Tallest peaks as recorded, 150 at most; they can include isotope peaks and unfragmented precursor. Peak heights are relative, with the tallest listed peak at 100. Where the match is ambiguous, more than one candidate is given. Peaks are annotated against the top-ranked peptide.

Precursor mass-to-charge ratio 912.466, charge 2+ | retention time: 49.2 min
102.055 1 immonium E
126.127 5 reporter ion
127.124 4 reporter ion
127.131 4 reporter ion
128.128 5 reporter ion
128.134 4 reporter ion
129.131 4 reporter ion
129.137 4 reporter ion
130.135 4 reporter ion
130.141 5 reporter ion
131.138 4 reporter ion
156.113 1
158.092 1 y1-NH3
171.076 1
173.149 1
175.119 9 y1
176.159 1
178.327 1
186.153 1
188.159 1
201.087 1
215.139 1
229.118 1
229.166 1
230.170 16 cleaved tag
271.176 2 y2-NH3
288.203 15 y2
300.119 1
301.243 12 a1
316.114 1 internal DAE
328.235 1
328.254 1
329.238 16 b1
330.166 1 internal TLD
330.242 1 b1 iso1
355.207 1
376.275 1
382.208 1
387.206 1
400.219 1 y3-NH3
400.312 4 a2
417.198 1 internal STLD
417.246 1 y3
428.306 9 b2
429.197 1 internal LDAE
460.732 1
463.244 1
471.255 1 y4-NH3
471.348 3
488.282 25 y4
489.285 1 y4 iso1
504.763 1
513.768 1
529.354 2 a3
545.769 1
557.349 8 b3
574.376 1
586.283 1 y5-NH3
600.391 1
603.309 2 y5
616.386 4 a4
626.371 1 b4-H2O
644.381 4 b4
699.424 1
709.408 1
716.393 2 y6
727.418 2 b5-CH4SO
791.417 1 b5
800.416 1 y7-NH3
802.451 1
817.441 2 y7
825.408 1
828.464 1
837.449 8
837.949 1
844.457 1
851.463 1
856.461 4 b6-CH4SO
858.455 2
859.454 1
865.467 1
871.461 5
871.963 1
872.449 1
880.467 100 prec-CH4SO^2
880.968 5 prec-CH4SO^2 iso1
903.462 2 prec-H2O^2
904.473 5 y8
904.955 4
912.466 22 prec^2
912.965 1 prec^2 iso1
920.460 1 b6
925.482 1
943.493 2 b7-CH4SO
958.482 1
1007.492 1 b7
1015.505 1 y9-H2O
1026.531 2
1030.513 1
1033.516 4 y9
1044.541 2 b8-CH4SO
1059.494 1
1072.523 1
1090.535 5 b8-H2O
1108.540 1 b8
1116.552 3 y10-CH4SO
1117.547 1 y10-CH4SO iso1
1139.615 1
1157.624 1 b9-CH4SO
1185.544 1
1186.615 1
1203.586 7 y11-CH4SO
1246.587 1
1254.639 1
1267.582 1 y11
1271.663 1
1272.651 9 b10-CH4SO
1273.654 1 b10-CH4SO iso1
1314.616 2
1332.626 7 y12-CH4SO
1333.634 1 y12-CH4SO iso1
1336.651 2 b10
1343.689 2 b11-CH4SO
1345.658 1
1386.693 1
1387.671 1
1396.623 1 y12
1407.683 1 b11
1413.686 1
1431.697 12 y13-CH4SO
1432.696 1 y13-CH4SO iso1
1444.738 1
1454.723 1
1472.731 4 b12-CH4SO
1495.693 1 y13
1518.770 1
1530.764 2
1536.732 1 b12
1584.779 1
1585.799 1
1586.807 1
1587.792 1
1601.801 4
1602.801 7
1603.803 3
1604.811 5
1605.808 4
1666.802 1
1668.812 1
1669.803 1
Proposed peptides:
1. [+229.1629]-VVESM[+15.9949]Q[+0.9840]STLDAEIR 99%
Mods: a TMT 6/10/11-plex tag on the N-terminus, oxidation on M5 and deamidation on Q6
Theoretical neutral mass: 1822.9185 Da
Intensity explained: 81%
Bond coverage: 13 of 13
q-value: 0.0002
Measured neutral mass: 1822.917 Da
Residues whose order the peaks leave open: none

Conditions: The sample was obtained from Mus musculus. The proteins had been digested by trypsin. The instrument in this experiment was Orbitrap Fusion Lumos.